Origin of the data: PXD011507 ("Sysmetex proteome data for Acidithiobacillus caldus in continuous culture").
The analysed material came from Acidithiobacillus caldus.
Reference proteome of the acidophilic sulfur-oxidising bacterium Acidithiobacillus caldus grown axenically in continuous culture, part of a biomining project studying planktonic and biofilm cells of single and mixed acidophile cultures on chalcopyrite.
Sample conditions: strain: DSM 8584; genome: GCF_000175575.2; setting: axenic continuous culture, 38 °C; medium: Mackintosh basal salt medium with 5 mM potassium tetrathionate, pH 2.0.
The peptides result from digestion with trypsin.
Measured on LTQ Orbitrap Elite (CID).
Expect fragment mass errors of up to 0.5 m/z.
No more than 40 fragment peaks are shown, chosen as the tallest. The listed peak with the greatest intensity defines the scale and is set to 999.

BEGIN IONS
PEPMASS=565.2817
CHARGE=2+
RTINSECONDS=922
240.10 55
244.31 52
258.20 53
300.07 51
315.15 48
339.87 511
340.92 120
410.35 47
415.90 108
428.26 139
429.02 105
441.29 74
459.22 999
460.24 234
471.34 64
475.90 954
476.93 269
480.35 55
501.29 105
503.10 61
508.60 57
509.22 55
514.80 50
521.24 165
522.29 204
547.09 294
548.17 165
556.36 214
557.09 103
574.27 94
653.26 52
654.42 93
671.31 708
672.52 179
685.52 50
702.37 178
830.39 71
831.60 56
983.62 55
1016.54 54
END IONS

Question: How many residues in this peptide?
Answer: 10 residues in total.

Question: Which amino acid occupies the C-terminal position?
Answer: Residue: lysine (K).

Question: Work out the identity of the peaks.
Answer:
y4: 459.22
y5: 574.27
y6: 702.37
y7: 830.39
y7^2+: 415.90
y8^2+: 480.35
y9: 1016.54
b3: 300.07
b4: 428.26
b6: 671.31
b9: 983.62
y2-17: 258.20
y4-18: 441.29
y8-18^2+: 471.34
b4-18: 410.35
b6-18: 653.26
y4 isotope: 460.24

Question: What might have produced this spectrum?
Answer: LGEQQDPSQK [secure, 99%]

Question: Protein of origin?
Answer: Conjugal transfer protein TraD (BAE27_15125, A0A1E7YIP6), residues 92 to 101.

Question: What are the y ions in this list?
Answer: y4, y5, y6, y7, y8 and y9.